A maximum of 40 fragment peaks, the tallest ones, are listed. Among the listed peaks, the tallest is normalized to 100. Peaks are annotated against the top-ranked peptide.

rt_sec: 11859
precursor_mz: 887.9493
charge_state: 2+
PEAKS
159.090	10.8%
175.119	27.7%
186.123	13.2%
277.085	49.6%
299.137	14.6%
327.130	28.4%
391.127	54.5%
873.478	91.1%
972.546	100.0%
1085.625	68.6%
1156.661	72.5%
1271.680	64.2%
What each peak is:
mz,ion
175.119,y1
873.478,y8
972.546,y9
1085.625,y10
1156.661,y11
1271.680,y12
277.085,b2
391.127,b3
327.130,b3-CH4SO
Possible peptides:
- M[+15.9949]ENLDALVSQALEAVR, probability 0.99
Modified residues: oxidation on M1
Protein's organism: Pseudomonas aeruginosa
Precursor neutral mass: 1773.884 Da
Stretches of unproven order: M1-E2, S9-V15

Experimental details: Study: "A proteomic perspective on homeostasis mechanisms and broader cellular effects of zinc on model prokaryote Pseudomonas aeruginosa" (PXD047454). Sample source (organism): Pseudomonas aeruginosa PAO1. Conditions of this sample: material: cells; medium: M9 minimal medium; time: 16 h (mid-log phase). Proteolytic enzyme: trypsin. The instrument used was Q Exactive.